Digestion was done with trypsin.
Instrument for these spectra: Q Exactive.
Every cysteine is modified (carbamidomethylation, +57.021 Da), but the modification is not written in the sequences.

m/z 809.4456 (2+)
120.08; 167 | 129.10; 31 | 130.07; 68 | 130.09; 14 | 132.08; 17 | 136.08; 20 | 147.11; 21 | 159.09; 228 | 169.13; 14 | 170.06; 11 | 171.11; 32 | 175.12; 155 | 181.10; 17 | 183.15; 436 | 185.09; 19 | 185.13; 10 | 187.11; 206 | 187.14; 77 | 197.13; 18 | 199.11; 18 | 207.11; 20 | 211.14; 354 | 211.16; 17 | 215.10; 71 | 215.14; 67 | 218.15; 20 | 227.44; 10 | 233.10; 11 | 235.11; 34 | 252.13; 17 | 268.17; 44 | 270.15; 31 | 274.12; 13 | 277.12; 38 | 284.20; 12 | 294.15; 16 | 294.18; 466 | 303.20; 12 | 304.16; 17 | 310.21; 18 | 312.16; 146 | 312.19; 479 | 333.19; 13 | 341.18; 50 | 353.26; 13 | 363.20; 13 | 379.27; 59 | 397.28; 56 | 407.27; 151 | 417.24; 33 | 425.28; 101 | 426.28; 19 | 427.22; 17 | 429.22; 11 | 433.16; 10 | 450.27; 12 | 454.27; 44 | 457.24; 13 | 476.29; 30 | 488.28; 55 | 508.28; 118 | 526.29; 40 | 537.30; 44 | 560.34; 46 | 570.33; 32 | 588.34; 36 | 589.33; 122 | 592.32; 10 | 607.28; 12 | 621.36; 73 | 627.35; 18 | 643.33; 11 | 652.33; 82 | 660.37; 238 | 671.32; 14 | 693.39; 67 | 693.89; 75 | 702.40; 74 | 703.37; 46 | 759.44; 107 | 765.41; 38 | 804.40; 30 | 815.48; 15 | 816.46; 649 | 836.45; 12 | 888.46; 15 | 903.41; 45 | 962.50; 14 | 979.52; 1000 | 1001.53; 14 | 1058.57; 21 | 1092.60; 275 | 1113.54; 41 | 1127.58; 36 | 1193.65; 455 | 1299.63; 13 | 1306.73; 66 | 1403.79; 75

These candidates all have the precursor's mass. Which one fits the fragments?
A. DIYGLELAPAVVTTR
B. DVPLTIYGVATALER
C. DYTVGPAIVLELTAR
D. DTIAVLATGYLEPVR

B - DVPLTIYGVATALER. Series b and y, matched ions: 3 for A, 17 for B, 3 for C and 1 for D.

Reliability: secure, 99%
Peak annotations: 136.08 is imm. Y | 169.13 is internal VP-CO | 171.11 is internal VA | 175.12 is y1 | 183.15 is internal PL-CO | 185.13 is internal AL | 187.11 is a2 | 187.14 is internal LT-CO | 197.13 is internal VP | 211.14 is internal PL | 215.10 is b2 | 215.14 is internal LT | 294.15 is b3-H2O | 294.18 is internal PLT-H2O | 304.16 is y2 | 310.21 is internal VPL | 312.16 is b3 | 312.19 is internal PLT | 417.24 is y3 | 488.28 is y4 | 508.28 is b5-H2O | 526.29 is b5 | 588.34 is internal PLTIY | 589.33 is y5 | 621.36 is b6-H2O | 660.37 is y6 | 693.39 is y13-H2O++ | 693.89 is y13-H2O++ iso1 | 702.40 is y13++ | 759.44 is y7 | 816.46 is y8 | 962.50 is y9-NH3 | 979.52 is y9 | 1092.60 is y10 | 1193.65 is y11 | 1306.73 is y12 | 1403.79 is y13